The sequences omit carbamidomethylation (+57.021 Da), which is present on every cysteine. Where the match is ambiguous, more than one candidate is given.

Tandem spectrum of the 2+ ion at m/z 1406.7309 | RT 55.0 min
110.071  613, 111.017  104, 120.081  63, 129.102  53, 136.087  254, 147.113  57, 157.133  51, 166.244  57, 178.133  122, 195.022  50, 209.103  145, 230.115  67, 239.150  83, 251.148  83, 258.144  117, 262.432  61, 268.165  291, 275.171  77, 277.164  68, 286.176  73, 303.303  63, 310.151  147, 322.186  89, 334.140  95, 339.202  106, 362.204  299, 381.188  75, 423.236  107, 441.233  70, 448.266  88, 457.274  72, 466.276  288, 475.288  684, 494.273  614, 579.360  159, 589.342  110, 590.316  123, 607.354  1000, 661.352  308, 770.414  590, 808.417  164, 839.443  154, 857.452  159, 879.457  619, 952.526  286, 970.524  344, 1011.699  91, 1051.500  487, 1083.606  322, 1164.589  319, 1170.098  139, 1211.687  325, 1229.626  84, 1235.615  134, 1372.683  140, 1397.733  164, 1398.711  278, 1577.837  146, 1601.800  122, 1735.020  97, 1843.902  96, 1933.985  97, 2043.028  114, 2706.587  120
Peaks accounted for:
110.071: imm(H)
120.081: imm(F)
129.102: y1-H2O
147.113: y1
157.133: a2
209.103: internal-AH
230.115: internal-QT
251.148: internal-HL
258.144: y2-NH3
268.165: b3-H2O
275.171: y2
286.176: b3
310.151: internal-TAH
322.186: internal-AHL
334.140: internal-DAF
339.202: b4-H2O
362.204: y3
423.236: internal-LTAH
457.274: y4-H2O
466.276: a5
475.288: y4
494.273: b5
579.360: a6
589.342: b6-H2O
590.316: y5
607.354: b6
661.352: y6
770.414: b7
808.417: y7
839.443: b8-H2O
857.452: b8
879.457: y8
952.526: b9-H2O
970.524: b9
1051.500: y10
1083.606: b10
1164.589: y11
1211.687: b11
1235.615: y12
1372.683: y13
1397.733: parent-H2O^2
1577.837: b14
1601.800: y15
1933.985: b18
2043.028: y19
First choice: ALTAHLYSLLQTQHALGDAFADLSQK, probability 0.99
PTMs: none
Precursor mass error: -2.9 ppm
Bonds covered: 20 of 25
Observed mass: 2811.447 Da

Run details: Sample origin: Homo sapiens. The protease here was trypsin. The data were collected using HCD fragmentation.